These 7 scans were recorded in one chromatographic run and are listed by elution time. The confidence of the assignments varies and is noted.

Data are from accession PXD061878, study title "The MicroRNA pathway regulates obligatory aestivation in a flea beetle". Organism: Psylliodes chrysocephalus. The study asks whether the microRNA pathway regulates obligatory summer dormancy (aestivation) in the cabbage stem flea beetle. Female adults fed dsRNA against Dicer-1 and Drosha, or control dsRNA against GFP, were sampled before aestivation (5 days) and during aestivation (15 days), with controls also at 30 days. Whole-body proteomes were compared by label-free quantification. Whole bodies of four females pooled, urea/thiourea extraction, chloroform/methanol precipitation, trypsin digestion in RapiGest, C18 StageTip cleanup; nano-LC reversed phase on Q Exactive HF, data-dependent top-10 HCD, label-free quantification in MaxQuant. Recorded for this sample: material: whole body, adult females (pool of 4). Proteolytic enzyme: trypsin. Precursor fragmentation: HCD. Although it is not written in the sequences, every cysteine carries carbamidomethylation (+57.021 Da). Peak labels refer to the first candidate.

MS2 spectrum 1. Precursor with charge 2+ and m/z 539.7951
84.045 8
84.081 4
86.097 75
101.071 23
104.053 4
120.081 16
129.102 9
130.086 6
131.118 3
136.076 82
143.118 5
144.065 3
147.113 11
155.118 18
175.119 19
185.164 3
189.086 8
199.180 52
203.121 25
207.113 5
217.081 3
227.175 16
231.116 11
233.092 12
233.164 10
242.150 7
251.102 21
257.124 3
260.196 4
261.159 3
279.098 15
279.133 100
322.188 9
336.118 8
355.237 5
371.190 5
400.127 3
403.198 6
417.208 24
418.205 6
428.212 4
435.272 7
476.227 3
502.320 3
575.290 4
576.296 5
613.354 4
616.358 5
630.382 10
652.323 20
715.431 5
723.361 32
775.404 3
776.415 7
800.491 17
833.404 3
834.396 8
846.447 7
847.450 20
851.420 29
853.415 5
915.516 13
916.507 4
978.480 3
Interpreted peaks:
m/z 147.113: y1 +K
m/z 260.196: y2 +I
m/z 502.320: y4 +EL
m/z 630.382: y5 +Q
m/z 800.491: y7 +GI
m/z 915.516: y8 +D
m/z 279.098: b2 +YD
m/z 336.118: b3 +G
m/z 129.102: y1-H2O
m/z 130.086: y1-NH3
m/z 613.354: y5-NH3
m/z 251.102: a2
m/z 371.190: int IQE
m/z 428.212: int GIQE
m/z 84.045: imm. E-H2O
m/z 84.081: imm. K-NH3
m/z 86.097: imm. L/I
m/z 101.071: imm. Q
m/z 136.076: imm. Y
What it could be: {"YDGIQELIK": 0.95}
Mods: none | Backbone bonds with an ion: 7 of 8 | Protein: arginine kinase (PSYICH_LOCUS4145, A0A9P0CNS8) | Position in protein: 343-351 | Species: Psylliodes chrysocephalus | Order taken from the database: E6-L7

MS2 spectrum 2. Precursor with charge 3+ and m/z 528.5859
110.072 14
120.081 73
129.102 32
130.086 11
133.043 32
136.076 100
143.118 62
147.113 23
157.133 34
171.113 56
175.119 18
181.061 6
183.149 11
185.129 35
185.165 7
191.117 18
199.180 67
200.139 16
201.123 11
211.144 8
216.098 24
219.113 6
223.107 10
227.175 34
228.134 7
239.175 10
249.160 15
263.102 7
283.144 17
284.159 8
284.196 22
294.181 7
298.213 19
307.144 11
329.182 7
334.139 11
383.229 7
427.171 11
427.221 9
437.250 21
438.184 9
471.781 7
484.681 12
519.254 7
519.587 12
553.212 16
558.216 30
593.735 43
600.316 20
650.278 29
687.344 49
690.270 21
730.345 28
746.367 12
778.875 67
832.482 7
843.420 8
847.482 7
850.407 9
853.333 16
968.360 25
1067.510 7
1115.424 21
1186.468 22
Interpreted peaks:
m/z 147.113: y1 +K
m/z 307.144: y2 +C
m/z 438.184: y3 +M
m/z 553.212: y4 +D
m/z 690.270: y5 +H
m/z 853.333: y6 +Y
m/z 427.171: y6++
m/z 968.360: y7 +D
m/z 484.681: y7++
m/z 1115.424: y8 +F
m/z 558.216: y8++
m/z 1186.468: y9 +A
m/z 593.735: y9++
m/z 650.278: y10++ +L
m/z 171.113: b2 +VA
m/z 284.196: b3 +I
m/z 129.102: y1-H2O
m/z 130.086: y1-NH3
m/z 143.118: a2
m/z 157.133: int AI-CO
m/z 185.129: int AI
m/z 191.117: int AF-CO
m/z 199.180: int IL-CO
m/z 219.113: int AF
m/z 227.175: int IL
m/z 263.102: int FD
m/z 298.213: int AIL
m/z 334.139: int AFD
m/z 110.072: imm. H
m/z 120.081: imm. F
m/z 133.043: imm. C(cam)
m/z 136.076: imm. Y
What it could be: {"VAILAFDYHDMCK isolated at M+1": 0.99}
Mods: only the fixed ones | Backbone bonds with an ion: 11 of 12 | Protein: RAP domain-containing protein (PSYICH_LOCUS3204, A0A9P0G4P3) | Position in protein: 482-494 | Species: Psylliodes chrysocephalus | Order taken from the database: V1-A2

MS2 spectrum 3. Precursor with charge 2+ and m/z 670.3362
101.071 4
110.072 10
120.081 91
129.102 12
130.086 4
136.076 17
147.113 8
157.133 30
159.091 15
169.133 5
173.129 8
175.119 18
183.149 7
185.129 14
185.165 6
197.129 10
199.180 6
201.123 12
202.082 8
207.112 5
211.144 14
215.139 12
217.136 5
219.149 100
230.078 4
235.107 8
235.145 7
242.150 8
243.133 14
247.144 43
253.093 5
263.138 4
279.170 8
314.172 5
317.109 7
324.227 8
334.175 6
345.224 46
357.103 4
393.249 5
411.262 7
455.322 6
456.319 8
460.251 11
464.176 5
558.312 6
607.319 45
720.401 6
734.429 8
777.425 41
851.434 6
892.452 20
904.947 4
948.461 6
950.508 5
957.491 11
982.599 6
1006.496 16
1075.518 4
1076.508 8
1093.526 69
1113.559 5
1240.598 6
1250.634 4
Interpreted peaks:
m/z 175.119: y1 +R
m/z 345.224: y3 +GL
m/z 460.251: y4 +D
m/z 607.319: y5 +F
m/z 720.401: y6 +I
m/z 777.425: y7 +G
m/z 892.452: y8 +N(+0.98)
m/z 1006.496: y9 +N
m/z 1093.526: y10 +S
m/z 1240.598: y11 +F
m/z 247.144: b2 +VF
m/z 334.175: b3 +S
m/z 1075.518: y10-H2O
m/z 1076.508: y10-NH3
m/z 219.149: a2
m/z 202.082: int SN
m/z 207.112: int FS-CO
m/z 230.078: int NN(+0.98)
m/z 235.107: int FS
m/z 317.109: int SNN(+0.98)
m/z 464.176: int FSNN(+0.98)
m/z 120.081: imm. F
What it could be: {"VFSNN(+0.98)GIFDGLR": 0.99}
Mods: deamidation on N5 | Backbone bonds with an ion: 10 of 11 | Protein: Vitellogenin (PSYICH_LOCUS4159, A0A9P0GA57) | Position in protein: 1123-1134 | Species: Psylliodes chrysocephalus | Order taken from the database: G10-L11

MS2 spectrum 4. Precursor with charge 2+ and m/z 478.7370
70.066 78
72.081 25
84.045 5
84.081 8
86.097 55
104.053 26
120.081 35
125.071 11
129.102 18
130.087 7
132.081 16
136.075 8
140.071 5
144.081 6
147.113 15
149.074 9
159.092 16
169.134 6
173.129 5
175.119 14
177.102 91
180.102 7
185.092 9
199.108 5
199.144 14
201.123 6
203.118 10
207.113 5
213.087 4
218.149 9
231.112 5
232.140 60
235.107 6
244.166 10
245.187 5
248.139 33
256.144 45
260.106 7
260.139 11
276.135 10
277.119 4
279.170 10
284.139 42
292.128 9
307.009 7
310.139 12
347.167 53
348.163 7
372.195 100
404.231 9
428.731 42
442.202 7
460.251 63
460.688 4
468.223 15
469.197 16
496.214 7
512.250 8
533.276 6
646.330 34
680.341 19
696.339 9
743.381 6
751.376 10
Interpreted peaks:
m/z 147.113: y1 +K
m/z 218.149: y2 +A
m/z 404.231: y3 +W
m/z 533.276: y4 +E
m/z 680.341: y5 +F
m/z 276.135: b2 +M(+15.99)K
m/z 129.102: y1-H2O
m/z 130.087: y1-NH3
m/z 201.123: y2-NH3
m/z 248.139: a2
m/z 84.045: imm. E-H2O
m/z 84.081: imm. K-NH3
m/z 104.053: imm. M
m/z 120.081: imm. F
m/z 159.092: imm. W
What it could be: {"M(+15.99)KFEWAK isolated at M+1": 0.75, "anything else": 0.25}

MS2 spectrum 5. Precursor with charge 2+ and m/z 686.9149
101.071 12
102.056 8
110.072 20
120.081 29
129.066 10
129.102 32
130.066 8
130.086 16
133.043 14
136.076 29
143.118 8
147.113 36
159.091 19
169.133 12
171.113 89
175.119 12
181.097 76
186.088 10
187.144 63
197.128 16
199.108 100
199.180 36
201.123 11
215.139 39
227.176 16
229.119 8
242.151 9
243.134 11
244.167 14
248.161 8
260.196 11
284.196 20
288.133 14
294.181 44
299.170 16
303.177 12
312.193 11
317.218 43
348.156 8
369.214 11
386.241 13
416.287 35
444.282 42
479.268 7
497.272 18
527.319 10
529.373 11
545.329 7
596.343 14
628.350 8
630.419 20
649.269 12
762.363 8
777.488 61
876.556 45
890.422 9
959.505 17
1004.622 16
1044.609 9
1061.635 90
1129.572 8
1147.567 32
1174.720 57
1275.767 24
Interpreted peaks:
m/z 147.113: y1 +K
m/z 260.196: y2 +L
m/z 317.218: y3 +G
m/z 416.287: y4 +V
m/z 529.373: y5 +I
m/z 630.419: y6 +T
m/z 777.488: y7 +F
m/z 876.556: y8 +V
m/z 1004.622: y9 +Q
m/z 1061.635: y10 +G
m/z 1174.720: y11 +L
m/z 1275.767: y12 +T
m/z 199.108: b2 +PT
m/z 312.193: b3 +L
m/z 369.214: b4 +G
m/z 497.272: b5 +Q
m/z 596.343: b6 +V
m/z 129.102: y1-H2O
m/z 130.086: y1-NH3
m/z 1044.609: y10-NH3
m/z 181.097: b2-H2O
m/z 294.181: b3-H2O
m/z 171.113: a2
m/z 284.196: a3
m/z 186.088: int GQ
m/z 187.144: int TL-CO
m/z 197.128: int TL-H2O
m/z 215.139: int TL
m/z 299.170: int LGQ
m/z 101.071: imm. Q
m/z 120.081: imm. F
What it could be: {"PTLGQVFTIVGLK": 0.99}
Mods: none | Backbone bonds with an ion: 12 of 12 | Protein: Moesin/ezrin/radixin homolog 1 (PSYICH_LOCUS12471, A0A9P0D1A4) | Position in protein: 1704-1716 | Species: Psylliodes chrysocephalus | Order taken from the database: none

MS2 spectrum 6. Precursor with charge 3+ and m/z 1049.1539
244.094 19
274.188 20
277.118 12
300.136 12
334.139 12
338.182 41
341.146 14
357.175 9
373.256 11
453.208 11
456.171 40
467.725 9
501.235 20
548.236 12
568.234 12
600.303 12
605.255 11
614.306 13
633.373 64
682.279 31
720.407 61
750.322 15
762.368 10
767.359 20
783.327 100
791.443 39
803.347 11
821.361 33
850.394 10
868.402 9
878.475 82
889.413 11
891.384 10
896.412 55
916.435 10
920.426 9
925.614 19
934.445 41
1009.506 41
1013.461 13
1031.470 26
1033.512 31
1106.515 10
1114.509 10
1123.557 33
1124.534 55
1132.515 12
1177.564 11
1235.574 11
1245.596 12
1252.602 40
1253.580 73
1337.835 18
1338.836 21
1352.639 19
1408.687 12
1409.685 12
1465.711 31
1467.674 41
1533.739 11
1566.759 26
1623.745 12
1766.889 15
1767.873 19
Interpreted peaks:
m/z 338.182: y2 +YR
m/z 453.208: y3 +D
m/z 568.234: y4 +D
m/z 682.279: y5 +N
m/z 783.327: y6 +T
m/z 896.412: y7 +I
m/z 1009.506: y8 +L
m/z 1124.534: y9 +D
m/z 1253.580: y10 +E
m/z 1352.639: y11 +V
m/z 1467.674: y12 +D
m/z 1566.759: y13 +V
m/z 1623.745: y14 +G
m/z 605.255: b5
m/z 1031.470: b9
m/z 1132.515: b10 +T
m/z 1245.596: b11 +L
m/z 1106.515: y9-H2O
m/z 1235.574: y10-H2O
m/z 868.402: y15-NH3++
m/z 1013.461: b9-H2O
m/z 1114.509: b10-H2O
m/z 244.094: int NE
m/z 277.118: int FE
m/z 334.139: int FEG
m/z 341.146: int PNE
m/z 456.171: int PNED
What it could be: {"YTPNEDPTITLFEGVDVEDLITNDDYR isolated at M+1": 0.99}
Mods: none | Backbone bonds with an ion: 17 of 26 | Protein: Ig-like domain-containing protein (PSYICH_LOCUS12261, A0A9P0GDE6) | Position in protein: 293-319 | Species: Psylliodes chrysocephalus | Order taken from the database: Y1-E5, D6-I9, F12-E13, Y26-R27

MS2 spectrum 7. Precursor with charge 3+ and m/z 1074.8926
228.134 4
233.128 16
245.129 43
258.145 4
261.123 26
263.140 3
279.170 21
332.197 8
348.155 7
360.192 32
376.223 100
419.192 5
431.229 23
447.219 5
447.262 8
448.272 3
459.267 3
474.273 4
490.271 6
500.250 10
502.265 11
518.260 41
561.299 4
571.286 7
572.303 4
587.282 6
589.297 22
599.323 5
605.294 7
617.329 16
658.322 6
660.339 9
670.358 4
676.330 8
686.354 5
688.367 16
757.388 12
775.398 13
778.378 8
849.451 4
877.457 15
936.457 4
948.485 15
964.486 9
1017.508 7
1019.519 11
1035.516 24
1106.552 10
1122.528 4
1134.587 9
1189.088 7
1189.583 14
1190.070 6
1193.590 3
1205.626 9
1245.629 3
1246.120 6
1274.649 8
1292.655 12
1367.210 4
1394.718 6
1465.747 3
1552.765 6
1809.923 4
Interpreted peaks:
m/z 688.367: y10++
m/z 1017.508: y16++
m/z 676.330: b6
m/z 775.398: b7 +V
m/z 1274.649: b12
m/z 658.322: b6-H2O
m/z 757.388: b7-H2O
What it could be: {"QFALSEVEVIASTIDLEDIRSYRHCLR isolated at M+2": 0.60, "anything else": 0.40}